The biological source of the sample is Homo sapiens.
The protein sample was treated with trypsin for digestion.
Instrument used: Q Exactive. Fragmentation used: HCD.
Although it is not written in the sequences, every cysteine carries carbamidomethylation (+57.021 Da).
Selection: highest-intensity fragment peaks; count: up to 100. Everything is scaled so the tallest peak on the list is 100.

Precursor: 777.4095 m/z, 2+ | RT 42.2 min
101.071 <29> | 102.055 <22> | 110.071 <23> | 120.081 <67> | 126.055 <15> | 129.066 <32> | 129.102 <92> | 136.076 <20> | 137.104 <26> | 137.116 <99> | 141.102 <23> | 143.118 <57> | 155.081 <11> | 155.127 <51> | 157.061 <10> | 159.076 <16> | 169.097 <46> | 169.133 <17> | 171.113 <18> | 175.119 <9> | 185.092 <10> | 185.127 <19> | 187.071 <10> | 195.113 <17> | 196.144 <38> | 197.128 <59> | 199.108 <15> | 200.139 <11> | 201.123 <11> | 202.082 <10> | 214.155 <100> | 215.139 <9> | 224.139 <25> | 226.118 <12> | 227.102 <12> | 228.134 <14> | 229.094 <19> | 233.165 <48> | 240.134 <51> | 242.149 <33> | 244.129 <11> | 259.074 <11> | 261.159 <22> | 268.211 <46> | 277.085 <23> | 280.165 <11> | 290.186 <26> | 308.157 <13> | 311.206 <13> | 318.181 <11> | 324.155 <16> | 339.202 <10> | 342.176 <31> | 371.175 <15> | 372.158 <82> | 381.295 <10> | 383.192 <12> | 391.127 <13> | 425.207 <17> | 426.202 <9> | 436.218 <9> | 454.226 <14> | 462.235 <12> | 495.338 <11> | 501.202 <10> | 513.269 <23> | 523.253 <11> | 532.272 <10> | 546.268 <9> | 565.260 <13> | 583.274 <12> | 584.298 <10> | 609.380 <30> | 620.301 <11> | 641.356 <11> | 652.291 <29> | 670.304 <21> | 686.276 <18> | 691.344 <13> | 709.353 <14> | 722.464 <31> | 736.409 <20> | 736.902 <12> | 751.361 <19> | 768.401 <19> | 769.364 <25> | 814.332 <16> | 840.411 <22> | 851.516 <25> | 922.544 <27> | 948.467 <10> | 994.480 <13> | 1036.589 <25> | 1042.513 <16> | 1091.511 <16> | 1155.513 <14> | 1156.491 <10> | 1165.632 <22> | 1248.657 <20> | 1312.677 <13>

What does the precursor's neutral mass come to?
Take the m/z, subtract 1.00728, multiply what remains by 2, and you get 1552.804 Da.

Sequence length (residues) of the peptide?
Length: 13 residues.

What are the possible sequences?
QIM[+15.9949]ENAEINNIIK[+8.0142]
Assignment confidence: almost certain, 99%
Other possibilities: none found

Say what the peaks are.
a2+ 214.155
y1-H2O+ 137.116
b3-NH3+ 372.158
y1+ 155.127
y2+ 268.211
b2+ 242.149
internal INN 342.176
y6+ 722.464
y5+ 609.380
a1+ 101.071
y8+ 922.544
b2-H2O+ 224.139
y7+ 851.516
y9+ 1036.589
immonium E 102.055
y10+ 1165.632
precursor-H2O++ 768.401
b6-NH3+ 686.276
b3-H2O+ 371.175
b4-CH4SO+ 454.226
b10-H2O+ 1155.513
internal M[+15.9949]EN 391.127
y11+ 1312.677
y4+ 495.338
b10-NH3+ 1156.491
y3+ 381.295
b4-NH3+ 501.202

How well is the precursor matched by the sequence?
The expected m/z is 777.4078, making the error +2.2 ppm.